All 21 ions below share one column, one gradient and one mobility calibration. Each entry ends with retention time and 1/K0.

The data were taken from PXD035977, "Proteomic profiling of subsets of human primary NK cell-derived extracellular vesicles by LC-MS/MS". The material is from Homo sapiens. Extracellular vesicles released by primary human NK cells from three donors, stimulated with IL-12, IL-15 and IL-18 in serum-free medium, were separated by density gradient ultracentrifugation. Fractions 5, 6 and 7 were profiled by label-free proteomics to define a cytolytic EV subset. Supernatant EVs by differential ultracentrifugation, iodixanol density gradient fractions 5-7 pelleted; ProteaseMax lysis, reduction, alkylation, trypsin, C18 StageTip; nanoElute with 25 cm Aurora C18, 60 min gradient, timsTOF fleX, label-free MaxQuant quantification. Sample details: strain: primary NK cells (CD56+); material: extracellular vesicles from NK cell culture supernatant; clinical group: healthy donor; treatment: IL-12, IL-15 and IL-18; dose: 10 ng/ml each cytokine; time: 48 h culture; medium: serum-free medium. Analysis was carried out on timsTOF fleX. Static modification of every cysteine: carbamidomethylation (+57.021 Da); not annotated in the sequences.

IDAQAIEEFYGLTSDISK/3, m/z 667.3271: 52.7 min, 1/K0 0.942
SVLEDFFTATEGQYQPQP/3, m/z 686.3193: 54.5 min, 1/K0 0.878
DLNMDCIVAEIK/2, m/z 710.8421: 43.9 min, 1/K0 0.979
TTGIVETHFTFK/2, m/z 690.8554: 23.9 min, 1/K0 0.979
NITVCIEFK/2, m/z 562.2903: 30.6 min, 1/K0 0.905
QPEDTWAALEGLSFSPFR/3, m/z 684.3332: 56.5 min, 1/K0 0.936
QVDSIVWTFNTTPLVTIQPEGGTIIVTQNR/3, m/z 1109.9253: 57.4 min, 1/K0 1.076
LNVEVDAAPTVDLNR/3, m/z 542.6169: 30.6 min, 1/K0 0.855
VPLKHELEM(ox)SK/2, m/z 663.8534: 8.4 min, 1/K0 0.970
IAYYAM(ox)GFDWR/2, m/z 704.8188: 33.3 min, 1/K0 0.989
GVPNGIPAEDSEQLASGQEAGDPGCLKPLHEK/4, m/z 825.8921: 26.6 min, 1/K0 0.974
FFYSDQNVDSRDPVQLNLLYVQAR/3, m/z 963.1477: 44.9 min, 1/K0 1.024
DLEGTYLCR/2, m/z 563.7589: 22.1 min, 1/K0 0.862
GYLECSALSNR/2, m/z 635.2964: 18.9 min, 1/K0 0.920
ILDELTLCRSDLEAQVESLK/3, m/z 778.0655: 54.0 min, 1/K0 0.994
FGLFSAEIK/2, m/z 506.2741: 34.1 min, 1/K0 0.861
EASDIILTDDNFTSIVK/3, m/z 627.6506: 44.0 min, 1/K0 0.868
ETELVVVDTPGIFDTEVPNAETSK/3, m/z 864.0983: 46.6 min, 1/K0 0.967
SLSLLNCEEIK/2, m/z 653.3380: 29.0 min, 1/K0 0.965
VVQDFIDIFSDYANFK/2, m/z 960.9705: 58.1 min, 1/K0 1.157
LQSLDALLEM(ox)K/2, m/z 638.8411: 34.6 min, 1/K0 0.951